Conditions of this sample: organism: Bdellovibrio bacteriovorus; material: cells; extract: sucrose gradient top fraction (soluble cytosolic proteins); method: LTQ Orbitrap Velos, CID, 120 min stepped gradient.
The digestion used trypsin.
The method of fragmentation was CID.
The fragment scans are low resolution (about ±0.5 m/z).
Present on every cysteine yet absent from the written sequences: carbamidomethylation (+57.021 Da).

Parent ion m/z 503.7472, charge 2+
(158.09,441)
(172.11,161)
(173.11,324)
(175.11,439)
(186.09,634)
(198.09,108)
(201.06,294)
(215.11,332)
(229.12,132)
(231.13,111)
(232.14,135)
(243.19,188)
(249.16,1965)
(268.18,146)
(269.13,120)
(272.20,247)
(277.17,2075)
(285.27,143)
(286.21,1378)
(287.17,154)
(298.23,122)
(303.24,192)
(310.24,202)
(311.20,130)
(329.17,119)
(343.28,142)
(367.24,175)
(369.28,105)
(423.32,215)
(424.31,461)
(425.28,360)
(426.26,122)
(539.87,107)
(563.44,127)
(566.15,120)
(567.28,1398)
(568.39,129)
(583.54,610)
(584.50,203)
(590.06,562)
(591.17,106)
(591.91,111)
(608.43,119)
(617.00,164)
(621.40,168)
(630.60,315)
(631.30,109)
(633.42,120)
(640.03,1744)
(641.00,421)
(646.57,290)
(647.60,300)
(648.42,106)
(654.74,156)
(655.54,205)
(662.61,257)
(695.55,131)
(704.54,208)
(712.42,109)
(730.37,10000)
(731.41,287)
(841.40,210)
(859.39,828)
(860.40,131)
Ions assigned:
ion	m/z
a(2)	249.16
b(2)	277.17
y(2)	310.24
y(3)	423.32
y(5)	567.28
y(5) M+1	568.39
y(6)	730.37
y(6) M+1	731.41
y(7)-H2O	841.40
y(7)	859.39
Match: FEYSGLYK
Confidence: confident
Could also be: none
Modifications: none
Calculated mass: 1005.4807 Da
Matched intensity: 55%
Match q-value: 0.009
Source protein: PilZ domain-containing protein (B9G79_13565, A0A1Z3NAK9)
Species: Bdellovibrio bacteriovorus
Observed mass: 1005.480 Da
Stretches of unproven order: S4-G5, Y7-K8